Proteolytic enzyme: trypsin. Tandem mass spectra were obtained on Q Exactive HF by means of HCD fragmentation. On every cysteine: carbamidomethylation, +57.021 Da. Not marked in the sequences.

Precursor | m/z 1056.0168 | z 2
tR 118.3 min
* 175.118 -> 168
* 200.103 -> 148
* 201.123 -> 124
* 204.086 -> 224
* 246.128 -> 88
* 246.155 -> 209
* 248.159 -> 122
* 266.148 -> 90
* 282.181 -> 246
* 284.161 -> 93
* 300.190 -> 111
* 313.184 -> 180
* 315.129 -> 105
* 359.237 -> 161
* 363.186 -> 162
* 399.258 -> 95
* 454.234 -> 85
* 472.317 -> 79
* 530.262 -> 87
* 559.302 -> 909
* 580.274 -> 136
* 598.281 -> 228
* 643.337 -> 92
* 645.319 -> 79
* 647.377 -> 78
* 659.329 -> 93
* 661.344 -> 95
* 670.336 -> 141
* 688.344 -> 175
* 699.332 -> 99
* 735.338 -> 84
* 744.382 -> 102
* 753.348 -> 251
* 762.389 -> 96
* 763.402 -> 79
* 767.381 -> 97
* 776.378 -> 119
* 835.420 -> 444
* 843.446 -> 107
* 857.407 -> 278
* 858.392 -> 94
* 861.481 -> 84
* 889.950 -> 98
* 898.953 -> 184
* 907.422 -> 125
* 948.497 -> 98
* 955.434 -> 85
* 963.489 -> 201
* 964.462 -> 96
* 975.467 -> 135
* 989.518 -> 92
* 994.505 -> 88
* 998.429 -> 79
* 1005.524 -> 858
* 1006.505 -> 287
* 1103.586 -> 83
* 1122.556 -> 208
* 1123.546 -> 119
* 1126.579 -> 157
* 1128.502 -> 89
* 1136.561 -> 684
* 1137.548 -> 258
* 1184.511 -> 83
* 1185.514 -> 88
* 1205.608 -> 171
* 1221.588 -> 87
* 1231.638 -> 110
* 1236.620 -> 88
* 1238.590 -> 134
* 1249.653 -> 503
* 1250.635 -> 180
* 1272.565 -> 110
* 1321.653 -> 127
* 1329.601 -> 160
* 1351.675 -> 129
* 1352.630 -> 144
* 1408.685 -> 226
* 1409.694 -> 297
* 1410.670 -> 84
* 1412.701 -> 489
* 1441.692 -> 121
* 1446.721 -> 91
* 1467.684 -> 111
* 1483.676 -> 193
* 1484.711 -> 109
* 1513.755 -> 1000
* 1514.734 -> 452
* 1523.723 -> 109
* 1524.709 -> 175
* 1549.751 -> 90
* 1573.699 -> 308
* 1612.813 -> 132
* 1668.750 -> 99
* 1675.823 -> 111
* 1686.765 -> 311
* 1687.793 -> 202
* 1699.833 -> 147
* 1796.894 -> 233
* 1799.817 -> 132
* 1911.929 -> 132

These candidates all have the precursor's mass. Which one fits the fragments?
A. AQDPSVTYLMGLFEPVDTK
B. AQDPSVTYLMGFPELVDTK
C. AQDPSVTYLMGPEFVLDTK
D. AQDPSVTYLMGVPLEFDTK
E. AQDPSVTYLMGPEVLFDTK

The answer is A. Matching the b and y ions to the spectrum gives 21 for A, 18 for B, 18 for C, 18 for D and 18 for E.

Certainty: high, 90%
Ions assigned: {"200.103": "b(2)", "201.123": "internal-VT", "248.159": "y(2)", "266.148": "internal-PSV-H2O", "284.161": "internal-PSV", "315.129": "b(3)", "363.186": "y(3)", "559.302": "y(5)", "580.274": "b(6)-H2O", "598.281": "b(6)", "670.336": "y(6)-H2O", "688.344": "y(6)", "699.332": "b(7)", "835.420": "y(7)", "889.950": "y(16)-H2O 2+", "898.953": "y(16) 2+", "948.497": "y(8)", "975.467": "b(9)", "1005.524": "y(9)", "1136.561": "y(10)", "1231.638": "y(11)-H2O", "1249.653": "y(11)", "1412.701": "y(12)", "1513.755": "y(13)", "1612.813": "y(14)", "1699.833": "y(15)", "1796.894": "y(16)", "1911.929": "y(17)"}